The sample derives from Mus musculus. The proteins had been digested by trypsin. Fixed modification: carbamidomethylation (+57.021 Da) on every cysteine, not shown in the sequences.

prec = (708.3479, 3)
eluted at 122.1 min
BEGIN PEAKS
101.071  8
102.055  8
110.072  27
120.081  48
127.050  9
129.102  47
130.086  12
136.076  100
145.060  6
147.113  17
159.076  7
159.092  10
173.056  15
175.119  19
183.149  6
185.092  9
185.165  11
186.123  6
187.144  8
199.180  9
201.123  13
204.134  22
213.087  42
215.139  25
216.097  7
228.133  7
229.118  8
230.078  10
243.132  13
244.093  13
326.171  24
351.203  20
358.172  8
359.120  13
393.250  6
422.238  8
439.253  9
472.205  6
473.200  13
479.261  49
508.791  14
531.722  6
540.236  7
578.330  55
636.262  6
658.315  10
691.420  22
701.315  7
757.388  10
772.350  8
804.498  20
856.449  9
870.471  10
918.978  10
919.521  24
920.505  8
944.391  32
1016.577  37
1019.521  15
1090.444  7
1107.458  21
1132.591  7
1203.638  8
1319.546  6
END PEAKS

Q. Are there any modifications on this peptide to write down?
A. No, none to report.

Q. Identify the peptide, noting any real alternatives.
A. GDADIDKNDYPDLLVGAFGK
Confidence: 0.99
Alternatives: none in contention

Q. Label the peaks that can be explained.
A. Imm-F at 120.081 | y1-H2O at 129.102 | y1-NH3 at 130.086 | Imm-Y at 136.076 | a2 at 145.060 | y1 at 147.113 | b2 at 173.056 | internal PD-CO at 185.092 | y2-H2O at 186.123 | internal DI-CO at 201.123 | y2 at 204.134 | internal PD at 213.087 | a3 at 216.097 | internal VGA at 228.133 | internal DI at 229.118 | internal ND at 230.078 | b3 at 244.093 | internal PDL at 326.171 | y3 at 351.203 | internal DKN at 358.172 | b4 at 359.120 | y4 at 422.238 | internal PDLL at 439.253 | b5 at 472.205 | internal DKND at 473.200 | y5 at 479.261 | y10++ at 508.791 | y6 at 578.330 | y7 at 691.420 | y8 at 804.498 | y9 at 919.521 | b9 at 944.391 | y10 at 1016.577 | b10-NH3 at 1090.444 | b10 at 1107.458 | b12 at 1319.546